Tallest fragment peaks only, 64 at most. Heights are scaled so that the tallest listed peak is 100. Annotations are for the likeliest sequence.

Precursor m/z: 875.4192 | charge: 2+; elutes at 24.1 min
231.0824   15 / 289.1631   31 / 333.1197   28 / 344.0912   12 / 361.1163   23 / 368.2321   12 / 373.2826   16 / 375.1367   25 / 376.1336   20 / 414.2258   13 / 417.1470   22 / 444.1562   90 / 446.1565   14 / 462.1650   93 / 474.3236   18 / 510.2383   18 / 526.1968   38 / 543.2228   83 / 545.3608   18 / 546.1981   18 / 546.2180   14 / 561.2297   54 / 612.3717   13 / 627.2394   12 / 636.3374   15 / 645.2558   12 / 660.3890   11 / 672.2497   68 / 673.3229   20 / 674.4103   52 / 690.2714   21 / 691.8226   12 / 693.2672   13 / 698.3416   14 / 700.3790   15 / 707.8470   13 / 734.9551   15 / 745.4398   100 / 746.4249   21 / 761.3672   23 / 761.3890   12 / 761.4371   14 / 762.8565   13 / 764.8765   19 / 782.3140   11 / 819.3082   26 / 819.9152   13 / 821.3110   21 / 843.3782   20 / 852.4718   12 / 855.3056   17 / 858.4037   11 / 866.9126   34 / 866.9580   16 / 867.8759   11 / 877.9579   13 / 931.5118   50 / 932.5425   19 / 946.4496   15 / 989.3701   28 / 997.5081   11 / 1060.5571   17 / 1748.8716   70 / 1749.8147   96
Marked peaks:
373.28	y3
474.32	y4
545.36	y5
674.41	y6
745.44	y7
931.51	y8
1060.56	y9
361.12	b3
462.17	b4
561.23	b5
690.27	b6
819.31	b7
636.34	y11-NH3^2+
344.09	b3-NH3
444.16	b4-H2O
543.22	b5-H2O
672.25	b6-H2O
333.12	a3
866.91	prec-NH3^2+
1749.81	prec
What it could be: {"DNMTVEEWAEATLIK": 0.99}
Chemical formula: C76H120N18O27S
Monoisotopic mass: 1748.8291 Da
Mass error: -3.0 ppm
Measured neutral mass: 1748.824 Da

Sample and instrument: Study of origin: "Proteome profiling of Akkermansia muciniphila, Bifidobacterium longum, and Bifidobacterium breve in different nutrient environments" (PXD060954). Biological source: Akkermansia muciniphila ATCC BAA-835. Conditions of this sample: strain: ATCC BAA-835; treatment: monoculture; medium: BHI base medium; material: cell pellet; time: 24 h. Cleavage enzyme: trypsin. Analysis was carried out on timsTOF Pro.